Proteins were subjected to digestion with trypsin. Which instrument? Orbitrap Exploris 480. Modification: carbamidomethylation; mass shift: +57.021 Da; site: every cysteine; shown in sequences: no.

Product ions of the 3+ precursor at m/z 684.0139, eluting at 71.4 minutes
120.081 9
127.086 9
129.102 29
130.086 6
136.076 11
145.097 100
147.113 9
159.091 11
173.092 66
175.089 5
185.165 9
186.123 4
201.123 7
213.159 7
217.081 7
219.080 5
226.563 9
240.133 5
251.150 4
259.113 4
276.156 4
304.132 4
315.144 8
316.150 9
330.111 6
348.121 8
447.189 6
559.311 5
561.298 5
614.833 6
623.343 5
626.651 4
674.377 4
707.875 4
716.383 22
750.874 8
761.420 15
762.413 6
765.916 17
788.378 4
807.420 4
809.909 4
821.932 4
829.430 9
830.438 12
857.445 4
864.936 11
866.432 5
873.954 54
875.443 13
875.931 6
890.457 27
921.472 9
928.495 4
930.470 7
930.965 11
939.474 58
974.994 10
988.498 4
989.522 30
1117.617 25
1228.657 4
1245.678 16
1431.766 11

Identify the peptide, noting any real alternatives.
TAMSEVWQKVESIREEK, probability 99%

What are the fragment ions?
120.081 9 unassigned
127.086 9 unassigned
129.102 29 y1-H2O
130.086 6 y1-NH3
136.076 11 unassigned
145.097 100 a2
147.113 9 y1
159.091 11 immonium W
173.092 66 b2
175.089 5 unassigned
185.165 9 unassigned
186.123 4 unassigned
201.123 7 internal-SI
213.159 7 unassigned
217.081 7 internal-SE
219.080 5 internal-MS
226.563 9 unassigned
240.133 5 unassigned
251.150 4 unassigned
259.113 4 unassigned
276.156 4 y2
304.132 4 b3
315.144 8 internal-WQ
316.150 9 internal-SEV
330.111 6 internal-MSE-H2O
348.121 8 internal-MSE
447.189 6 internal-MSEV
559.311 5 y9²⁺
561.298 5 y4
614.833 6 y10-NH3²⁺
623.343 5 y10²⁺
626.651 4 y15³⁺
674.377 4 y5
707.875 4 y11-NH3²⁺
716.383 22 y11²⁺
750.874 8 unassigned
761.420 15 y6
762.413 6 unassigned
765.916 17 y12²⁺
788.378 4 unassigned
807.420 4 unassigned
809.909 4 unassigned
821.932 4 y13-NH3²⁺
829.430 9 unassigned
830.438 12 y13²⁺
857.445 4 unassigned
864.936 11 unassigned
866.432 5 unassigned
873.954 54 y14²⁺
875.443 13 unassigned
875.931 6 unassigned
890.457 27 y7
921.472 9 unassigned
928.495 4 unassigned
930.470 7 y15-H2O²⁺
930.965 11 y15-NH3²⁺
939.474 58 y15²⁺
974.994 10 y16²⁺
988.498 4 unassigned
989.522 30 y8
1117.617 25 y9
1228.657 4 y10-NH3
1245.678 16 y10
1431.766 11 y11